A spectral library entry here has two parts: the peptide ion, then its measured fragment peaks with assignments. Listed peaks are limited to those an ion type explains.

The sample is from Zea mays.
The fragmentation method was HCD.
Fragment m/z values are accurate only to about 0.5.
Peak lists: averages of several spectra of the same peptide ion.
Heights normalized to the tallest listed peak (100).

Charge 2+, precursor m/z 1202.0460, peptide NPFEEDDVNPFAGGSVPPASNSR
175.08 5 y1
212.23 5 b2
341.19 5 b3-18
342.22 7 b3-17
376.24 7 y3
471.28 6 b4-17
488.37 6 b4
617.45 7 b5
631.42 6 y6
710.47 8 y7-18
715.41 6 b6-17
728.49 100 y7
729.48 41 y7 isotope
827.61 7 y8
828.54 4 y8 isotope
829.47 5 b7-18
847.46 10 b7
914.50 8 y9
929.49 4 b8-17
946.55 9 b8
971.56 7 y10
972.56 5 y10 isotope
1028.57 23 y11
1029.60 12 y11 isotope
1060.43 6 b9
1099.64 9 y12
1100.71 5 y12 isotope
1246.67 6 y13
1343.77 31 y14
1344.76 26 y14 isotope
1457.78 15 y15
1458.74 15 y15 isotope
Match probability: 99%